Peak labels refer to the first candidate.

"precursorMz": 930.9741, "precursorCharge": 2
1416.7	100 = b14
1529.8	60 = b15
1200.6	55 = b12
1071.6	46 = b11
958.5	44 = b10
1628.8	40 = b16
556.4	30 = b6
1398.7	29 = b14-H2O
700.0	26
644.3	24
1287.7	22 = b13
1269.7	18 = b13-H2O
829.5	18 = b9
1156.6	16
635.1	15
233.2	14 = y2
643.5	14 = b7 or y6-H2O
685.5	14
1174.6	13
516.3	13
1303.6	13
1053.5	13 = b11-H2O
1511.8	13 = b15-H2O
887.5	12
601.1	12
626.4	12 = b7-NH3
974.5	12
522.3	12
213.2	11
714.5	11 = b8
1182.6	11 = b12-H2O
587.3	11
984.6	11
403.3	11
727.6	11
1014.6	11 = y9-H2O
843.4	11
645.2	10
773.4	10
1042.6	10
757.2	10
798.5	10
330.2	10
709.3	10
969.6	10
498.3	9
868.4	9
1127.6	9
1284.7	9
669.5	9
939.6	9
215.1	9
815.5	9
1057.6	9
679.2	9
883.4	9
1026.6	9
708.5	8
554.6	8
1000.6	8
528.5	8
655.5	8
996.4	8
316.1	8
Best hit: GKEAGLSADEIESELVIT (99%)
Chemical formula: C79H133N19O32
Monoisotopic mass: 1859.9364 Da
Intensity explained: 53%
Backbone bonds with an ion: 10 of 17
Observed mass: 1859.934 Da
Residues whose order the peaks leave open: G1-L6, S7-A8, I17-T18

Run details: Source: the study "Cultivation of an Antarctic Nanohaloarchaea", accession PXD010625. Conditions of this sample: run type: fraction series; organism: Candidatus Nanohaloarchaeum antarcticus with Halorubrum lacusprofundi (enrichment co-culture); material: cells (whole cell protein extract); extract: SDS-PAGE gel slice, in-gel trypsin digest; fraction: gel slice below 52 kDa. The sample was digested using trypsin. Acquisition was done on Orbitrap Fusion Lumos. Fragment m/z values are accurate only to about 0.5.